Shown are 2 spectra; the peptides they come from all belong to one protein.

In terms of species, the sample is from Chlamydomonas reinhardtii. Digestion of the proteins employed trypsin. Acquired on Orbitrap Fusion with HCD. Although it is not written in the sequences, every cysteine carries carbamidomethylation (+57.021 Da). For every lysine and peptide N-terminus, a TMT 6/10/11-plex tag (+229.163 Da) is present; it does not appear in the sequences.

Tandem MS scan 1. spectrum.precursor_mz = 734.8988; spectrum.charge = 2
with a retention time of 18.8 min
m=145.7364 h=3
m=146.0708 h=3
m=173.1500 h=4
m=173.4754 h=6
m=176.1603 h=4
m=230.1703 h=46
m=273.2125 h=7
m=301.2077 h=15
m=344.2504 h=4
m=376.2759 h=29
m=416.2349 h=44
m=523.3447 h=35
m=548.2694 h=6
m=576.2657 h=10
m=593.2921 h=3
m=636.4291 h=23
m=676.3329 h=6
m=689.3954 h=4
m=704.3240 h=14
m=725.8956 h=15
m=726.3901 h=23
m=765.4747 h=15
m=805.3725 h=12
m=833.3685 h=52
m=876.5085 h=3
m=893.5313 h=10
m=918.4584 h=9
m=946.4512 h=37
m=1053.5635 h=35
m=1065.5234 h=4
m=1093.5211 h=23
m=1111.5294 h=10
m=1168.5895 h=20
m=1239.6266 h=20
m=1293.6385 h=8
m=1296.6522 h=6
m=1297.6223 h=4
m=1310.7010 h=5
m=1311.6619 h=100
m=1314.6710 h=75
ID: ADCQEIFK
Match probability: 99%
Peak labels: 230.1703 tag ion, 273.2125 a1, 301.2077 b1, 376.2759 y1, 416.2349 b2, 523.3447 y2, 548.2694 a3, 576.2657 b3, 636.4291 y3, 676.3329 a4, 704.3240 b4, 725.8956 parent-H2O 2+, 726.3901 parent-NH3 2+, 765.4747 y4, 805.3725 a5, 833.3685 b5, 876.5085 y5-NH3, 893.5313 y5, 918.4584 a6, 946.4512 b6, 1053.5635 y6, 1065.5234 a7, 1093.5211 b7, 1168.5895 y7

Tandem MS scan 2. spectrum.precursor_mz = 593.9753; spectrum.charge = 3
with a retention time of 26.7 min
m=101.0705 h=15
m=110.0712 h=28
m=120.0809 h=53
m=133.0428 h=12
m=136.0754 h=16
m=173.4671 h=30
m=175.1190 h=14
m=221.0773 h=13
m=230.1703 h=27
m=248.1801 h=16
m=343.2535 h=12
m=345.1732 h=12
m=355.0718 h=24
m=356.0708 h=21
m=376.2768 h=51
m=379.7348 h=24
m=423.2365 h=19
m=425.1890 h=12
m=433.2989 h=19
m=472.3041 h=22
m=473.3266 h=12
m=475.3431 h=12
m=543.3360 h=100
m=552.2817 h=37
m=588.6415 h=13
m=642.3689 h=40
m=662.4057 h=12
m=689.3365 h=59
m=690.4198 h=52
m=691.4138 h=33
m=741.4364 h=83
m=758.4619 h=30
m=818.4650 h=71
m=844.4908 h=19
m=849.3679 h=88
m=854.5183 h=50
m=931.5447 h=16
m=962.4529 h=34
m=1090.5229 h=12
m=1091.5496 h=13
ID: ELAFQICHEFTR
Match probability: 98%
Peak labels: 101.0705 imm. Q, 110.0712 imm. H, 120.0809 imm. F, 133.0428 imm. C(cam), 175.1190 y1, 230.1703 tag ion, 345.1732 y5 2+, 423.2365 y3, 425.1890 y6 2+, 472.3041 b2, 543.3360 b3, 552.2817 y4, 689.3365 y5, 818.4650 b5, 849.3679 y6, 931.5447 b6, 962.4529 y7, 1090.5229 y8

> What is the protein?
RNA helicase (CHLRE_17g719000v5, A8JIJ1).

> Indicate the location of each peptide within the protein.
ELAFQICHEFTR (119-130), ADCQEIFK (204-211).

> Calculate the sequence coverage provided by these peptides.
20/435 residues (5%).